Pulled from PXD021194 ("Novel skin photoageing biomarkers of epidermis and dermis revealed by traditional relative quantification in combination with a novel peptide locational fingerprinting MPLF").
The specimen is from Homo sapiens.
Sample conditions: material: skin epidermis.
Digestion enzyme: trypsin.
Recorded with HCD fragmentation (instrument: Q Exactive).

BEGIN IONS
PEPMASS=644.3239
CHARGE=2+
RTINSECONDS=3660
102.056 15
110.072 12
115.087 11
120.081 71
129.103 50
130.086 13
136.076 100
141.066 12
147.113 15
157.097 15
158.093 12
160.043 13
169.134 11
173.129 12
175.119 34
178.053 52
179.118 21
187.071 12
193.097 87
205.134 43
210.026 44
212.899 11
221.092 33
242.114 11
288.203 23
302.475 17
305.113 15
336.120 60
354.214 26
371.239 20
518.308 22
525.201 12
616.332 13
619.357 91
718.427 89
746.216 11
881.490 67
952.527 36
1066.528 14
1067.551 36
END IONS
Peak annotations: 175.12 -> y1, 371.24 -> y3, 518.31 -> y4, 619.36 -> y5, 718.43 -> y6, 881.49 -> y7, 952.53 -> y8, 1067.55 -> y9, 221.09 -> b2, 336.12 -> b3, 158.09 -> y1-NH3, 354.21 -> y3-NH3, 193.10 -> a2, 187.07 -> internal-DA, 120.08 -> Imm-F, 136.08 -> Imm-Y
Suggested sequence: GYDAYVTFPVR 99%
Elemental formula: C61H86N14O17
Intensity explained: 63%
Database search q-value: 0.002
From protein: Proteolipid protein 2 (PLP2, Q04941)
Protein positions: 126-136
Neutral mass: 1286.633 Da
Order not fixed by the main ion series: G1-Y2, P9-V10